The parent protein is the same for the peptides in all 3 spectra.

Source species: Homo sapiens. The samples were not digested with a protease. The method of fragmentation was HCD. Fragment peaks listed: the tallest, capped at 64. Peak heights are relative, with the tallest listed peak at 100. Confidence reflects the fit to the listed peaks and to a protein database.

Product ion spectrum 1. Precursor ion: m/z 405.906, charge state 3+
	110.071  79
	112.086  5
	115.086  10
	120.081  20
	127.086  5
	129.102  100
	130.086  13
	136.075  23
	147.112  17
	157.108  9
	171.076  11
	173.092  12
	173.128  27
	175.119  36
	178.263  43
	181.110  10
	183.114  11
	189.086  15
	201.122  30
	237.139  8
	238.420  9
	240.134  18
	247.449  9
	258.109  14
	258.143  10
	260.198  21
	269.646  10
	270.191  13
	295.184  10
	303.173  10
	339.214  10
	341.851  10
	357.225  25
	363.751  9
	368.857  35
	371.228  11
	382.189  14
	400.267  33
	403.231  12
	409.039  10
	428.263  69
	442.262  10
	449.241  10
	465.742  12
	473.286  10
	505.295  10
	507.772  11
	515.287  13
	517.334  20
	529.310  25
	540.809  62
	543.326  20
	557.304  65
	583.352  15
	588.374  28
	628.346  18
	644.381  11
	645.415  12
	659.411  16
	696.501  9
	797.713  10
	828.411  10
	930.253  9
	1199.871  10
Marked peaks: 112.086 [Imm-R-NH3], 127.086 [b2-NH3²⁺], 129.102 [y1-H2O], 130.086 [y1-NH3], 147.112 [y1], 260.198 [y2], 270.191 [b2], 339.214 [b3-H2O], 357.225 [b3], 371.228 [internal EKL], 400.267 [a4], 428.263 [b4], 517.334 [y4], 529.310 [a5], 557.304 [b5], 588.374 [y5], 628.346 [b6], 659.411 [y6], 828.411 [b8]
Leading candidate: RLSAEAAEKLK
ID confidence: secure

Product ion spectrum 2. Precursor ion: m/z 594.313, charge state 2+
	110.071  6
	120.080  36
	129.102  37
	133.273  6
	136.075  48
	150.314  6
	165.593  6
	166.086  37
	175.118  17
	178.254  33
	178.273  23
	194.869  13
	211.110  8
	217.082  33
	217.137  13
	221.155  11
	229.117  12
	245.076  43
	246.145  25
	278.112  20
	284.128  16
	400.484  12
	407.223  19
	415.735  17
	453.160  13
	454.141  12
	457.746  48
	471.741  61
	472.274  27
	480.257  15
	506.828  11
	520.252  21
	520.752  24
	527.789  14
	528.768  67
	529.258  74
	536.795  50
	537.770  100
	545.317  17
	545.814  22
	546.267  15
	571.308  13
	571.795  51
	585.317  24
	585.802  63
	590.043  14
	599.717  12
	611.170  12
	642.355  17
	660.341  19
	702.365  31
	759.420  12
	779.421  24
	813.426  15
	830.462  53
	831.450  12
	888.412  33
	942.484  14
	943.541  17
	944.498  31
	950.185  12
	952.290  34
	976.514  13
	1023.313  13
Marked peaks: 110.071 [Imm-H], 136.075 [Imm-Y], 217.082 [a2], 229.117 [y2-NH3], 245.076 [b2], 246.145 [y2], 278.112 [internal YN], 407.223 [y6-NH3²⁺], 415.735 [y6²⁺], 471.741 [b7²⁺], 472.274 [y7²⁺], 520.252 [b8-NH3²⁺], 520.752 [b8-NH3²⁺ 13C], 527.789 [y8-H2O²⁺], 528.768 [b8²⁺], 536.795 [y8²⁺], 546.267 [y4], 585.317 [precursor-H2O²⁺], 585.802 [precursor-NH3²⁺], 642.355 [b5], 702.365 [y5], 779.421 [b6], 813.426 [y6-NH3], 830.462 [y6], 942.484 [b7], 943.541 [y7]
Leading candidate: DELKRHYNL
ID confidence: secure

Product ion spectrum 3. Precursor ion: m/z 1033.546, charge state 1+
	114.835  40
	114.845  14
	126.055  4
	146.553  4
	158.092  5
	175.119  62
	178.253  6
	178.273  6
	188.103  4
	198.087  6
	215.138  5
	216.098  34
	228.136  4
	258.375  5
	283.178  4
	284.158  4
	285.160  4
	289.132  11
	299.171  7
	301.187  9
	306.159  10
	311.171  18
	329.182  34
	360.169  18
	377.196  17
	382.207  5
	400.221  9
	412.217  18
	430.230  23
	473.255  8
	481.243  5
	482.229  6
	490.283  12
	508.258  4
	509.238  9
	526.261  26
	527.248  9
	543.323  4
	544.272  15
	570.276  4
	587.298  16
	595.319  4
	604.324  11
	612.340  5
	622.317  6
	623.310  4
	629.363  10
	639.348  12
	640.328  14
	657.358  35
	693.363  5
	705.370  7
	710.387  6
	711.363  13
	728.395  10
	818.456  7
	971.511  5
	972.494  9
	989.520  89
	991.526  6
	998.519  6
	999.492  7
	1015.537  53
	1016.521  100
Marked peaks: 175.119 [y1], 188.103 [a2], 215.138 [internal TL], 216.098 [b2], 228.136 [internal NI], 299.171 [internal NIA], 301.187 [a3], 306.159 [y2], 329.182 [b3], 377.196 [y3], 400.221 [internal TNIA], 412.217 [b4-H2O], 430.230 [b4], 473.255 [y4-NH3], 490.283 [y4], 526.261 [b5-H2O], 527.248 [b5-NH3], 544.272 [b5], 587.298 [y5-NH3], 604.324 [y5], 629.363 [a6], 639.348 [b6-H2O], 640.328 [b6-NH3], 657.358 [b6], 705.370 [y6], 710.387 [b7-H2O], 711.363 [b7-NH3], 728.395 [b7], 818.456 [y7], 1015.537 [precursor-H2O], 1016.521 [precursor-NH3]
Leading candidate: NTLTNIAMR
ID confidence: secure

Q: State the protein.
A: DNA replication licensing factor MCM5 (MCM5, P33992).

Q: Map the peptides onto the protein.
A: DELKRHYNL (57-65), NTLTNIAMR (177-185), RLSAEAAEKLK (573-583).

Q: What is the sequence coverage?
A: Residues covered: 29; residues in the protein: 734; coverage: 4%.